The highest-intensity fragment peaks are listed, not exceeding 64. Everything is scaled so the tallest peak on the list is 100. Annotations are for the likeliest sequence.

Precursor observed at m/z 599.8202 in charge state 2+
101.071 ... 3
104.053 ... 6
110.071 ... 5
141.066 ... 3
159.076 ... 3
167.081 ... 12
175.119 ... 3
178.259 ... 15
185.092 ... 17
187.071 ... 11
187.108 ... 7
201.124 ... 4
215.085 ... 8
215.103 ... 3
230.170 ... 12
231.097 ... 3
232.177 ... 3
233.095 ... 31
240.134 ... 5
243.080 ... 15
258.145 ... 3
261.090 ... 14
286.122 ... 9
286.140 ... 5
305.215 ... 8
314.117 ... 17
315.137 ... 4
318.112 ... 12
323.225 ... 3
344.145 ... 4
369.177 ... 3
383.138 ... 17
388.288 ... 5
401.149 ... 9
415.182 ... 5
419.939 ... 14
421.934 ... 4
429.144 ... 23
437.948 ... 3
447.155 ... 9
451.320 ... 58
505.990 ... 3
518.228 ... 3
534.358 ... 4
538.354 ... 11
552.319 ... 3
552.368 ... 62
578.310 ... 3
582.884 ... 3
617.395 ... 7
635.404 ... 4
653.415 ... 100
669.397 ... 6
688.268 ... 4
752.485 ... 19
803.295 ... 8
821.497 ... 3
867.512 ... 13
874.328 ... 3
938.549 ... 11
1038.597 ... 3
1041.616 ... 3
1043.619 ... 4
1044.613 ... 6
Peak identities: imm. M 104.053; int AD-CO 159.076; int AD 187.071; int DV-CO 187.108; int VT 201.124; int DV 215.103; a(2)+ 233.095; b(2)-H2O+ 243.080; b(2)+ 261.090; int ADV 286.140; whole tag 305.215; b(3)-H2O+ 314.117; int MAD 318.112; b(4)-H2O+ 429.144; b(4)+ 447.155; y(1)+ 451.320; y(2)-H2O+ 534.358; y(2)+ 552.368; y(3)-H2O+ 635.404; y(3)+ 653.415; y(4)+ 752.485; y(5)+ 867.512; y(6)+ 938.549
Suggested sequence: EMADVTTK[+304.2071]
Estimated probability: 0.99
PTMs: a TMTpro tag on K8
Molecular formula: C44[13C]7H88N10[15N]2O18S
Theoretical neutral mass: 1197.6236 Da
Intensity explained: 65%
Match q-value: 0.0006
Measured neutral mass: 1197.626 Da
Order taken from the database: E1-M2

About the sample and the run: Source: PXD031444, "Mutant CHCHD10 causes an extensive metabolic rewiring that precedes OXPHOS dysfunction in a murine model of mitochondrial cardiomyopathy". Taxon: Mus musculus. The sample: material: heart. The digesting enzyme was trypsin. Mass spectrometer: Orbitrap Fusion Lumos. Fragmentation method: HCD.